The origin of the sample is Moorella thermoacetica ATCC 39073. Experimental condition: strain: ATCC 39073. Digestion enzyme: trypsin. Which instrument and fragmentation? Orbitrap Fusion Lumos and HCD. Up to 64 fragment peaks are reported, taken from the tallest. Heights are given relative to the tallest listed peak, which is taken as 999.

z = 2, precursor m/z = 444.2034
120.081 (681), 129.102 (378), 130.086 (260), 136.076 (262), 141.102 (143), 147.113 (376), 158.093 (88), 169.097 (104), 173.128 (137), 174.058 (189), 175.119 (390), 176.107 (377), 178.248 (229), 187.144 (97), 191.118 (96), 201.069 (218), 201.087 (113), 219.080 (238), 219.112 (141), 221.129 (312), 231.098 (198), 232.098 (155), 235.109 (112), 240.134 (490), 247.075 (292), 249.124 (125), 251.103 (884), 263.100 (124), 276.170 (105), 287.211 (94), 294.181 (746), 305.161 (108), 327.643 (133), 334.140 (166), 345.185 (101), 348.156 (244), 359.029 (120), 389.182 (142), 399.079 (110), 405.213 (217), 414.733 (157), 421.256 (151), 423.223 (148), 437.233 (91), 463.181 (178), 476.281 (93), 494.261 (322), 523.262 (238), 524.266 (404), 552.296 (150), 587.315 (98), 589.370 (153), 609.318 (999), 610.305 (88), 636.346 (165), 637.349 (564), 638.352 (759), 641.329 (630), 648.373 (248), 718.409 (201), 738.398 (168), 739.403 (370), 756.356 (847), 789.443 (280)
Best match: MDFAEFK
Confidence: 0.99
Modifications: none
Mass error: +3.1 ppm
Share of listed intensity explained: 34%
Neutral mass: 886.392 Da
Stretches of unproven order: none
Annotated peaks: 147.11 y(1), 294.18 y(2), 423.22 y(3), 494.26 y(4), 641.33 y(5), 756.36 y(6), 247.08 b(2), 129.10 y(1)-H2O, 130.09 y(1)-NH3, 276.17 y(2)-H2O, 405.21 y(3)-H2O, 219.08 a(2), 334.14 DFA internal, 348.16 FAE internal, 463.18 DFAE internal, 120.08 imm(F)